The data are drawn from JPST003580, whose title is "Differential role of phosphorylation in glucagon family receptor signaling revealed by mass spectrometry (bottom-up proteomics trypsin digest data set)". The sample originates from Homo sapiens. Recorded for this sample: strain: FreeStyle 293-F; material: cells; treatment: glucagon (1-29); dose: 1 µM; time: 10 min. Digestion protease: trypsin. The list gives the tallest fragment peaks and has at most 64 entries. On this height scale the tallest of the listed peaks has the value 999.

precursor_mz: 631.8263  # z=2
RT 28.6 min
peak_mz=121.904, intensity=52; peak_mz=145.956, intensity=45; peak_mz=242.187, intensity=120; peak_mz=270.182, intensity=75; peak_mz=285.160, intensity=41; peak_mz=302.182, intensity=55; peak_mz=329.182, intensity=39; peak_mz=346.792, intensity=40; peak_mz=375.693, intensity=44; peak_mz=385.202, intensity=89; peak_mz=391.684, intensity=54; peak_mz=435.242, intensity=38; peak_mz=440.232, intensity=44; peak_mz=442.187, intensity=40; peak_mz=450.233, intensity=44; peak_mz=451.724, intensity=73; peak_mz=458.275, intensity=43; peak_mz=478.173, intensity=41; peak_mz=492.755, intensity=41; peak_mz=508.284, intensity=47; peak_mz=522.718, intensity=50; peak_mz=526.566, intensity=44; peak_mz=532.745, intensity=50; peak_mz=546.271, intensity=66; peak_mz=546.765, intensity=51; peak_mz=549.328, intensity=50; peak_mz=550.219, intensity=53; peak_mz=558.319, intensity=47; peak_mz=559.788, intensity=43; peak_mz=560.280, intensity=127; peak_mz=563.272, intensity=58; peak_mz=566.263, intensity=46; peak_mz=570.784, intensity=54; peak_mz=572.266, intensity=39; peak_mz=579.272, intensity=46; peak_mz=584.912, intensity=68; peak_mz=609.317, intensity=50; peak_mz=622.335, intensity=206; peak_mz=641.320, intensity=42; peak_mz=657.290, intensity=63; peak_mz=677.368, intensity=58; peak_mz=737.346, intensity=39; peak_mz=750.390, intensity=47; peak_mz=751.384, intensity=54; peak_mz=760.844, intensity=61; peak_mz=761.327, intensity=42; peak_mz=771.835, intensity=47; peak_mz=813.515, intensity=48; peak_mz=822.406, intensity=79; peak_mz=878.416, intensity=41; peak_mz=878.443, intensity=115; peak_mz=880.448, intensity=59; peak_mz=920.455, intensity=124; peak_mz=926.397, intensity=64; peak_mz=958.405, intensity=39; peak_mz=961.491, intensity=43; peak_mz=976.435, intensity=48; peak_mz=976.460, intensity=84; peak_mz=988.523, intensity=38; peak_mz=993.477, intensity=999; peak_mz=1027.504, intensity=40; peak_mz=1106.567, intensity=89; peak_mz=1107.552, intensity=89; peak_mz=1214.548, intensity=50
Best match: [Carbamidomethyl]-VIDQQNGLYR (prob. 80%)
Precursor neutral mass: 1261.638 Da
Fragment assignments: y4 (508.28) | y5 (622.34) | y6 (750.39) | y6++ (375.69) | y7 (878.44) | y8 (993.48) | y9 (1106.57) | b2 (270.18) | b3 (385.20) | b5 (641.32) | y8-NH3 (976.46) | b6-H2O (737.35) | a2 (242.19)